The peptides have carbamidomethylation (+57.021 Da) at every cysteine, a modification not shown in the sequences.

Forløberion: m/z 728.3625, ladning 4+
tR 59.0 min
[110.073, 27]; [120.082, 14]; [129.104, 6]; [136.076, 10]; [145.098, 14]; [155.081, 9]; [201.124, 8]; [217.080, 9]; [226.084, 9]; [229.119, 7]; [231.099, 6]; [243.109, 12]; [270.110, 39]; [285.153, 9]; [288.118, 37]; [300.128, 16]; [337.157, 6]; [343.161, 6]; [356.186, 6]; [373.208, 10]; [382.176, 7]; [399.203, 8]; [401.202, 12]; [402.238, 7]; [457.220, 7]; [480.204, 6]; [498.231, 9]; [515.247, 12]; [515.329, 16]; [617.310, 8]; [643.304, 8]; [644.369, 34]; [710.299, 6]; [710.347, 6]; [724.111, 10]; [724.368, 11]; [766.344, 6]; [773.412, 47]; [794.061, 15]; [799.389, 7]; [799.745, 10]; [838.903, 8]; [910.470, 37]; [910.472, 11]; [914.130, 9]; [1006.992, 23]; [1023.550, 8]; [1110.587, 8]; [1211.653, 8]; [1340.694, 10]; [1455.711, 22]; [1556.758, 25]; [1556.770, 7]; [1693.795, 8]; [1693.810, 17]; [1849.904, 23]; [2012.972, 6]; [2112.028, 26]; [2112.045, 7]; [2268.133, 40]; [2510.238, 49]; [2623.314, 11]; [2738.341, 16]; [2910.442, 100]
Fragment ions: 515.329 -> y4; 644.369 -> y5; 773.412 -> y6; 910.472 -> y7; 1023.550 -> y8; 1110.587 -> y9; 1211.653 -> y10; 1340.694 -> y11; 1556.758 -> y13; 1693.810 -> y14; 1849.904 -> y16; 617.310 -> y16+++; 2012.972 -> y17; 1006.992 -> y17++; 2112.028 -> y18; 2268.133 -> y20; 2510.238 -> y22; 2623.314 -> y23; 2738.341 -> y24; 288.118 -> b3; 401.202 -> b4; 515.247 -> b5; 643.304 -> b6; 799.389 -> b8; 1455.711 -> b14; 838.903 -> y14-NH3++; 155.081 -> b2-H2O; 270.110 -> b3-H2O; 145.098 -> a2; 373.208 -> a4; 724.111 -> prec-NH3++++; 201.124 -> internal SL; 217.080 -> internal TD; 229.119 -> internal DL; 231.099 -> internal ET; 243.109 -> internal NQ; 285.153 -> internal QGV; 300.128 -> internal NQG; 343.161 -> internal DLN; 457.220 -> internal YGVH; 110.073 -> imm. H; 136.076 -> imm. Y; 724.368 -> prec-NH3++++ isotope
Proposed peptide: ATDLNQGVVYGVHTDETSLHEELINR
Estimated confidence: 99%
Calculated mass: 2909.4155 Da
Precursor error: +1.8 ppm
Intensity explained: 71%
Neutral mass: 2909.421 Da

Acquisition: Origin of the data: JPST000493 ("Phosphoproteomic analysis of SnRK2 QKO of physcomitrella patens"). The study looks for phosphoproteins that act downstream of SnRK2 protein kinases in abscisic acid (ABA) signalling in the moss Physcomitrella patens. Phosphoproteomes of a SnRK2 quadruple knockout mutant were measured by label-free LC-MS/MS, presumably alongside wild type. Recorded for this sample: organism: Physcomitrella patens. Digestion enzyme: trypsin. Instrument = TripleTOF 5600.